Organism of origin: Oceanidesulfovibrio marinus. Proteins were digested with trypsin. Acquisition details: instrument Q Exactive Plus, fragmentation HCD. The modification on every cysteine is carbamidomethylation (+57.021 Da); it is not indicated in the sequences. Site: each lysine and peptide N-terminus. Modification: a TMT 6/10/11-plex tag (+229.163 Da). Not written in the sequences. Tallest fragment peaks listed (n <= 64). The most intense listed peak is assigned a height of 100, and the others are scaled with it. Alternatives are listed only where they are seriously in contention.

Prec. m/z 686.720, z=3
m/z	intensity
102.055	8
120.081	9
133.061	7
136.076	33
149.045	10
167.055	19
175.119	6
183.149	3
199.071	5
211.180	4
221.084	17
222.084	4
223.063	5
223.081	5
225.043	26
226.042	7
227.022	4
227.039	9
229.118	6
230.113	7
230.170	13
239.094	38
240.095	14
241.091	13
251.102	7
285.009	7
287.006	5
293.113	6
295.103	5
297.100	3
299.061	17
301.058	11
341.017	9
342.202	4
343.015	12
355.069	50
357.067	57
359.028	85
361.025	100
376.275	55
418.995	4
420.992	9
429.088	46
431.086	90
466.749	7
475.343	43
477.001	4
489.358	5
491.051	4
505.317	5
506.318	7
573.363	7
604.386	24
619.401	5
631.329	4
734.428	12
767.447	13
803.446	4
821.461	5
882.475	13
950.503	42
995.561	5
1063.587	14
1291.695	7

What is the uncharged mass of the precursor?
2057.138 Da, obtained as 3 × (m/z − 1.00728).

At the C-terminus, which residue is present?
Lysine (K).

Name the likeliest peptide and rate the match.
1. YILDSEILDYEVK	confident

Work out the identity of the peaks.
102.055 (imm E); 136.076 (imm Y); 230.170 (whole tag); 342.202 (int(ILD)); 376.275 (y1); 475.343 (y2); 506.318 (b2); 604.386 (y3); 619.401 (b3); 734.428 (b4); 767.447 (y4); 803.446 (b5-H2O); 821.461 (b5); 882.475 (y5); 950.503 (b6); 995.561 (y6); 1063.587 (b7); 1291.695 (b9)

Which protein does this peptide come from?
pyruvate carboxylase (E8L03_04525, A0ABX6NCB6), residues 1092 to 1104 (shared; other genes: 1).

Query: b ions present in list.
b2, b3, b4, b5, b6, b7 and b9.

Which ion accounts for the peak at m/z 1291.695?
The ion b9 accounts for m/z 1291.695: the first 9 residues (YILDSEILD), charge 1+.

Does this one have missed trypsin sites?
None.